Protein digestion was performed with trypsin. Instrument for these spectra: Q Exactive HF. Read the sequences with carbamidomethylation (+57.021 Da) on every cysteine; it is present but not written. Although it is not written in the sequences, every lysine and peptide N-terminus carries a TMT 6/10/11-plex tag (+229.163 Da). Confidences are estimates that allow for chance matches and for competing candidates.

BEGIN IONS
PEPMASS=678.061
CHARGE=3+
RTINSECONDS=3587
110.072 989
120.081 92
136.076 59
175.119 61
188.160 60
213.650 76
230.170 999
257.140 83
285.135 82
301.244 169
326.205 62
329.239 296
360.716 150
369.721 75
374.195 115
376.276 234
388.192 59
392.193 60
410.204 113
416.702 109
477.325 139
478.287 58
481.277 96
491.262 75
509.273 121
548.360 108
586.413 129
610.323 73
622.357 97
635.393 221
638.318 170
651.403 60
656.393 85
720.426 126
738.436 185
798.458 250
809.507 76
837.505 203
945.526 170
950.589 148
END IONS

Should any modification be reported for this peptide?
Modifications to report: none.

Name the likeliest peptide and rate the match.
VPPQSVIHFYSATK
Certainty: 99%
Alternative assignments: none

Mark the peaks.
110.072 (imm H); 120.081 (imm F); 136.076 (imm Y); 230.170 (whole tag); 257.140 (internal-HF-CO); 285.135 (internal-HF); 301.244 (a(1)); 329.239 (b(1)); 376.276 (y(1)); 410.204 (internal-PPQS); 477.325 (y(2)); 509.273 (internal-PPQSV); 548.360 (y(3)); 622.357 (internal-PPQSVI); 635.393 (y(4)); 651.403 (b(4)); 720.426 (b(5)-H2O); 738.436 (b(5)); 798.458 (y(5)); 809.507 (a(6)); 837.505 (b(6)); 945.526 (y(6)); 950.589 (b(7))

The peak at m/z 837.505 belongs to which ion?
The peak at m/z 837.505 is the ion b(6), which here means the first 6 residues (VPPQSV), charge 1+.